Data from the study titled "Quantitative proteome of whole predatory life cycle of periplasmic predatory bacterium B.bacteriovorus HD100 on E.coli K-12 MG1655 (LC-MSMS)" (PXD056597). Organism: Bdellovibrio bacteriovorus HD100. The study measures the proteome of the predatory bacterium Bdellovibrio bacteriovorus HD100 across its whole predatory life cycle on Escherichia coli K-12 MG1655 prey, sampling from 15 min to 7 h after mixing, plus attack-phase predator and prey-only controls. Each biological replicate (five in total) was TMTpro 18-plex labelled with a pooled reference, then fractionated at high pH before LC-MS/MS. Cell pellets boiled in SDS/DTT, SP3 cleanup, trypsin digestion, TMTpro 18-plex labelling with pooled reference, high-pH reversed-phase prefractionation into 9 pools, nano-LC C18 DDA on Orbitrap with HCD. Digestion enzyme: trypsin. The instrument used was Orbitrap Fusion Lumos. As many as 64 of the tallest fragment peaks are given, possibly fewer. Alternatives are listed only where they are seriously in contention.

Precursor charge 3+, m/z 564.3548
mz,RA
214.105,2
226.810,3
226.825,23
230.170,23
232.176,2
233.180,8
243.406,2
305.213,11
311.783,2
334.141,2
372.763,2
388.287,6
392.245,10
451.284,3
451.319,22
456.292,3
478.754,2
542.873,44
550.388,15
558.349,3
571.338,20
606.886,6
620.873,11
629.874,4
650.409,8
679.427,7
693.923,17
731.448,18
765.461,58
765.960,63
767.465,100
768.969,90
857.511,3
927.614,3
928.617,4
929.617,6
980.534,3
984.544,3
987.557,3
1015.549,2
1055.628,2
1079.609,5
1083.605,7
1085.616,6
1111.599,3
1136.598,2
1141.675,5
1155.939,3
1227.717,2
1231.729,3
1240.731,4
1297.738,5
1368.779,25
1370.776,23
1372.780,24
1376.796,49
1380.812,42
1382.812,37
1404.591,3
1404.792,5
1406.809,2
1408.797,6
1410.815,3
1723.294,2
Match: [TMTpro]-SSK[TMTpro]TEVK[TMTpro]
ID confidence: 90%
Chemical formula: C56[13C]21H134N12[15N]6O22 | Calculated monoisotopic mass: 1690.0447 Da | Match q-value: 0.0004 | Source protein: Large ribosomal subunit protein uL23 (rplW, Q6MJ16) | Protein positions: 31-37 | Observed mass: 1690.043 Da | Order not shown by the fragments: none
Peak assignments:
- tag ion, 305.21
- b1, 392.25
- a2, 451.28
- y1, 451.32
- b3(2+), 456.29
- y2, 550.39
- p-H2O(3+), 558.35
- b5(2+), 571.34
- y5(2+), 606.89
- b6(2+), 620.87
- y6(2+), 650.41
- y3, 679.43
- b5, 1141.68
- b6, 1240.73